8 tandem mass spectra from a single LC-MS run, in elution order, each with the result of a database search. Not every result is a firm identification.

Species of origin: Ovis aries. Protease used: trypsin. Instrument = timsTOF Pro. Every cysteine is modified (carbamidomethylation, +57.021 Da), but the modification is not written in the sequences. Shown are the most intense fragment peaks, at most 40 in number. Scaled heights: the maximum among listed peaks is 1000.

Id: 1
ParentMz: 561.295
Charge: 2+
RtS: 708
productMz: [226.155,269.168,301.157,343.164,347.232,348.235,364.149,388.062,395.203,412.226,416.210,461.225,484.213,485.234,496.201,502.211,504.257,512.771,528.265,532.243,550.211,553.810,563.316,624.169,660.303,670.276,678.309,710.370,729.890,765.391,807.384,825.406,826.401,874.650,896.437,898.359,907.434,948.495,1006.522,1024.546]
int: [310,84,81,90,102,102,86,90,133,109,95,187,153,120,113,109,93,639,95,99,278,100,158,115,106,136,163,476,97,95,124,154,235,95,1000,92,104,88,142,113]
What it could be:
* PKADFTDVTK (confidence 99%)
Share of listed intensity explained: 51%
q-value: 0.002
Order not shown by the fragments: T6-D7, V8-K10
Fragment ions:
b2: 226.155
y3: 347.232
b4: 412.226
y9-17(2+): 504.257
y9(2+): 512.771
y5: 563.316
y6: 710.370
y7-18: 807.384
y7: 825.406
y8: 896.437
y9-18: 1006.522
y9: 1024.546

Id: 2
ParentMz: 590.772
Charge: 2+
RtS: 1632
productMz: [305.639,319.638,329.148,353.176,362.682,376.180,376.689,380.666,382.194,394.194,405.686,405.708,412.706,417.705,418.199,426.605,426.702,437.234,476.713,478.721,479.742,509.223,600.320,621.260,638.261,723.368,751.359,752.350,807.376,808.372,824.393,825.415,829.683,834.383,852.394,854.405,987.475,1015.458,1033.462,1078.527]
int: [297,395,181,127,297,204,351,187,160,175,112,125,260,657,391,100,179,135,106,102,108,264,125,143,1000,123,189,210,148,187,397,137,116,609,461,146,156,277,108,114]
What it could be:
* [Carbamyl]-GRHDELTYF (confidence 75%)
* something else (confidence 25%)
Fragment ions:
b5(2+): 319.638
y2: 329.148
b6(2+): 376.180
b3: 394.194
b7(2+): 426.702
b4: 509.223
b5: 638.261
b6: 751.359
b7-18: 834.383
b7: 852.394
b8: 1015.458

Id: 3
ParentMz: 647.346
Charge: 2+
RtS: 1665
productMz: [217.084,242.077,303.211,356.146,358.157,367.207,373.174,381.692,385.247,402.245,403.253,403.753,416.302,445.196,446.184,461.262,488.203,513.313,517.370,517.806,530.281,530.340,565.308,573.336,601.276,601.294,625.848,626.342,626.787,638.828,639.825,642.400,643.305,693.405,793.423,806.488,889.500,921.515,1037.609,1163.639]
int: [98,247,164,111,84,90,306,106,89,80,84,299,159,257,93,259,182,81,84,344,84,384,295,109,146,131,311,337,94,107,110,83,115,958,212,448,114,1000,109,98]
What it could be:
* [Carbamyl]-SEIDLYNIRK (confidence 90%)
Share of listed intensity explained: 61%
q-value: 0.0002
Order not shown by the fragments: R9-K10
Fragment ions:
b2-18: 242.077
y2: 303.211
b3: 373.174
y6(2+): 403.753
y3: 416.302
y7(2+): 461.262
b4: 488.203
y4-17: 513.313
y8(2+): 517.806
y4: 530.340
b5: 601.276
p-17(2+): 638.828
y5: 693.405
y6: 806.488
y7: 921.515
y9: 1163.639

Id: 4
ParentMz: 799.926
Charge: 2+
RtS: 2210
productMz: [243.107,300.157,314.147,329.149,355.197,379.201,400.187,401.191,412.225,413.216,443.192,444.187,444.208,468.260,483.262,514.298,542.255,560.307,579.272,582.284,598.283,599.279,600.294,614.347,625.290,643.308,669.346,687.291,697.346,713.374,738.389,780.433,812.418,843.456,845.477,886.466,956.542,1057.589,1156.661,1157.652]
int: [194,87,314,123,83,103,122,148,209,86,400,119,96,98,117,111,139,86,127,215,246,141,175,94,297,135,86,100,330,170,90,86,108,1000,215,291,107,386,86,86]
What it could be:
* [Carbamyl]-AQAEVTLPSVQADVK (confidence 90%)
Share of listed intensity explained: 49%
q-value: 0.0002
Order not shown by the fragments: A1-Q2, P8-V10, Q11-K15
Fragment ions:
b2: 243.107
int(AEV): 300.157
b3: 314.147
b4: 443.192
b5: 542.255
y5: 560.307
int(PSVQAD): 598.283
b6-18: 625.290
b6: 643.308
b7-18: 738.389
y8: 843.456
y9: 956.542
y10: 1057.589
y11: 1156.661

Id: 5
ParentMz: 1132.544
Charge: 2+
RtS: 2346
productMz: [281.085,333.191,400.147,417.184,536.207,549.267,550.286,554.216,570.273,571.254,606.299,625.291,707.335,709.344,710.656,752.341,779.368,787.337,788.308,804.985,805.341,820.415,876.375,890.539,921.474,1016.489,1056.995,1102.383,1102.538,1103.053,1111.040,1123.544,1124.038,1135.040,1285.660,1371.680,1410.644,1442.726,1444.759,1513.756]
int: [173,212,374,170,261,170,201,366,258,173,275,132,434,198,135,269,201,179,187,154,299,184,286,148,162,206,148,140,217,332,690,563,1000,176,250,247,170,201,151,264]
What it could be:
* QSNSK[Carbamyl]YAASSYLTLTGSEWK (confidence 40%)
* something else (confidence 60%)
Fragment ions:
y2: 333.191
b4-17: 400.147
y4: 549.267
b5-18: 570.273
b5-17: 571.254
y5: 606.299
y6: 707.335
b14(2+): 779.368
b7-17: 805.341
y7: 820.415
b8-17: 876.375
y8: 921.474
y18-17(2+): 1016.489
p-18(2+): 1123.544
p-17(2+): 1124.038
y12: 1371.680
y13: 1442.726
y14: 1513.756

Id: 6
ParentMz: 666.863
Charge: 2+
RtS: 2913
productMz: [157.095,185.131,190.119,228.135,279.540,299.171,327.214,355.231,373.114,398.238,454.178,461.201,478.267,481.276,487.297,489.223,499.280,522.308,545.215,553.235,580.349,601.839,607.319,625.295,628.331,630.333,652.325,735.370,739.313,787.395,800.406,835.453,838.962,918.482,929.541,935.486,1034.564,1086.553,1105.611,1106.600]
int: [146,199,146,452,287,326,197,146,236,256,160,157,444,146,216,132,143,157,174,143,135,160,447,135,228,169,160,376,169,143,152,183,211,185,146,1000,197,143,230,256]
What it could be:
* [Carbamyl]-AIAVTVQEMVTK (confidence 85%)
* something else (confidence 15%)
Share of listed intensity explained: 46%
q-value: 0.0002
Order not shown by the fragments: A1-I2, M9-K12
Fragment ions:
b2: 228.135
b3: 299.171
b4: 398.238
y4: 478.267
b5-18: 481.276
b5: 499.280
b6-18: 580.349
y5: 607.319
y6: 735.370
y8: 935.486
y9: 1034.564
y10: 1105.611

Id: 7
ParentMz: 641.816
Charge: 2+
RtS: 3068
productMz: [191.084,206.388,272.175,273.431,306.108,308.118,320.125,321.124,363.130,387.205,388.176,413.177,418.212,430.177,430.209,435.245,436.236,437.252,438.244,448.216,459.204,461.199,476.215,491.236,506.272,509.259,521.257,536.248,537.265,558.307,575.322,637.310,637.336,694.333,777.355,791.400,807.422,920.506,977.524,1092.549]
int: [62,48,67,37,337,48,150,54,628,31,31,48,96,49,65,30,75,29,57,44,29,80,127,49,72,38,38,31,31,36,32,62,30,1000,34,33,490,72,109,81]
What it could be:
* [Carbamyl]-FDGILGMAYPR (confidence 90%)
Share of listed intensity explained: 74%
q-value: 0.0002
Order not shown by the fragments: A8-Y9, P10-R11
Fragment ions:
b1: 191.084
y2: 272.175
b2: 306.108
b3: 363.130
y3-17: 418.212
a4: 448.216
b4: 476.215
y4: 506.272
y5: 637.310
y6: 694.333
b7: 777.355
y7: 807.422
y8: 920.506
y9: 977.524
y10: 1092.549

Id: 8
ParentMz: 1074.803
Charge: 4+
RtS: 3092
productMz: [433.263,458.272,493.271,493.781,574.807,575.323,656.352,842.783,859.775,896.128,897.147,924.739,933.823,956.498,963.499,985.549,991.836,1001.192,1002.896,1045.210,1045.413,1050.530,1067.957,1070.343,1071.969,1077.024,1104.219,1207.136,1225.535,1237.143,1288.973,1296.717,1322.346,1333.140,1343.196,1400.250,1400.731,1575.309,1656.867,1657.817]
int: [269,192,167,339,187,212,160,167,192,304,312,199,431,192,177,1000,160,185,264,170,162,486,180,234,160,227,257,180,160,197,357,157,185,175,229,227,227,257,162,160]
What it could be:
* SAPSVTLFPPSKEELDTNKATVVCLISDFYPGSVNVVWK selected as M+1 (confidence 40%)
* SAPSVTLFPPSKEELDTN[Deamidated]KATVVCLISDFYPGSVNVVWK (confidence 15%)
* something else (confidence 45%)
Fragment ions, assuming the first:
y9(2+): 493.271
y10(2+): 574.807
b7: 656.352
y9: 985.549
b30(3+): 1104.219
b25(2+): 1343.196